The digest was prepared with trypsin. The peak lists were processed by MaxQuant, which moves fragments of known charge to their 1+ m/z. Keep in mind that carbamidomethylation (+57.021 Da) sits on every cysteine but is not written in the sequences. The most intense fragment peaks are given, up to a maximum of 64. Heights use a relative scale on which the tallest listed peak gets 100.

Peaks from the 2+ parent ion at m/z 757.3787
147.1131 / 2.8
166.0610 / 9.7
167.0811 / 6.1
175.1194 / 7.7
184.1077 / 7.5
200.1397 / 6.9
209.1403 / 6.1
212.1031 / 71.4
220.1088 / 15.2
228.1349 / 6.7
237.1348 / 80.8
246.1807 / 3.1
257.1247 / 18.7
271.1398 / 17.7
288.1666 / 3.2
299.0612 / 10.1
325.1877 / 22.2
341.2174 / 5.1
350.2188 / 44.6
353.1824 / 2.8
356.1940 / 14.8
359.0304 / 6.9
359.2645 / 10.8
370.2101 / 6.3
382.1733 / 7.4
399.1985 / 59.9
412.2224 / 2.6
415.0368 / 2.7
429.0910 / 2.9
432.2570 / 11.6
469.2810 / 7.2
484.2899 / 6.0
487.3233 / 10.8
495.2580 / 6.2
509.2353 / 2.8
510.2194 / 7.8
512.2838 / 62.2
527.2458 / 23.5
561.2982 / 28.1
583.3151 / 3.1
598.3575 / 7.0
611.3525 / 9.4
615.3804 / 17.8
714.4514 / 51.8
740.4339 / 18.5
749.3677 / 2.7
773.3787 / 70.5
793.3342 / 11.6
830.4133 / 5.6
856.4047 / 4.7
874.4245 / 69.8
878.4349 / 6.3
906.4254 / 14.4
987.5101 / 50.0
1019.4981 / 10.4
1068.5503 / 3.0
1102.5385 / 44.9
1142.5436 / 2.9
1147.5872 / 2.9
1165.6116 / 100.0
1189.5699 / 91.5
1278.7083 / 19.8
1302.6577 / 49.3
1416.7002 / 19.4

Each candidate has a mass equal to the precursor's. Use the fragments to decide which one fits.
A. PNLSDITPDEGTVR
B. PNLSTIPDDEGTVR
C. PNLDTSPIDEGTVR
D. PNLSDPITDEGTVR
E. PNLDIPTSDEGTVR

A: PNLSDITPDEGTVR. Matched b and y ions: 14 for A, 10 for B, 8 for C, 12 for D and 8 for E.

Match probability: 99%
Peak annotations:
- 1189.57: y11
- 212.10: b2
- 773.38: y7
- 874.42: y8
- 987.51: y9
- 1302.66: y12
- 1102.54: y10
- 561.30: y5
- 527.25: b5
- 325.19: b3
- 1416.70: y13
- 432.26: y4
- 510.22: b5-NH3
- 175.12: y1
- 184.11: a2
- 200.14: internal NL-CO
- 228.13: internal NL
- 509.24: b5-H2O
- 412.22: b4